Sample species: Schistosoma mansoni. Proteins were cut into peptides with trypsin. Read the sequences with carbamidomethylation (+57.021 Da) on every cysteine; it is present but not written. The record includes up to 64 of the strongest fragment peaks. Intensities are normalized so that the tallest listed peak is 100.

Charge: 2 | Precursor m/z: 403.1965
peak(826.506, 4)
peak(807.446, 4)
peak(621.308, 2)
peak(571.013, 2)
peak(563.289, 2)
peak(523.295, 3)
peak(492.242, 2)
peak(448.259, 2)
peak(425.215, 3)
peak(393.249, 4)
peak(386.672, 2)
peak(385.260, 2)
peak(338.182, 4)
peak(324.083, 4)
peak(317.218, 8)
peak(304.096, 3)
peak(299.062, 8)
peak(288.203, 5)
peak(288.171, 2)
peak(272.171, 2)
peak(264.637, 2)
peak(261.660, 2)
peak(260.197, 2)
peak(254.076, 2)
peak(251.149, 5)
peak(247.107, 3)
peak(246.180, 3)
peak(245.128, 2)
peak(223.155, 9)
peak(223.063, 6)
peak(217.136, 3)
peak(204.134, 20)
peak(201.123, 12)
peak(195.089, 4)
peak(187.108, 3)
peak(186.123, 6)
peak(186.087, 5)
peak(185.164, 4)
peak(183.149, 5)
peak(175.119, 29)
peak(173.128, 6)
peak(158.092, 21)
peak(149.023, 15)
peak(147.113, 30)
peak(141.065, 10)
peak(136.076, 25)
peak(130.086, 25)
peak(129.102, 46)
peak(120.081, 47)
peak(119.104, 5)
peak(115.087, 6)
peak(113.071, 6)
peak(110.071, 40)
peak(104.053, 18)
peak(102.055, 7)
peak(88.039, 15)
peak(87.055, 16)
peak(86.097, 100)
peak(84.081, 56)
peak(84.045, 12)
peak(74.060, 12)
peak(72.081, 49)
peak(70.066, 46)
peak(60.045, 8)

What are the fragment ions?
147.113	y1 +K
204.134	y2 +G
317.218	y3 +L
448.259	y4 +M
563.289	y5 +D
186.087	b2 +NA
129.102	y1-H2O
130.086	y1-NH3
186.123	y2-H2O
187.108	y2-NH3
87.055	a1
158.092	a2
304.096	internal GDM
84.081	imm K-NH3
86.097	imm L/I
88.039	imm D
104.053	imm M

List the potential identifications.
NAGDMLGK (prob. 0.99)

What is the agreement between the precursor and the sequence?
The calculated m/z is 403.1973, so the error is -1.9 ppm.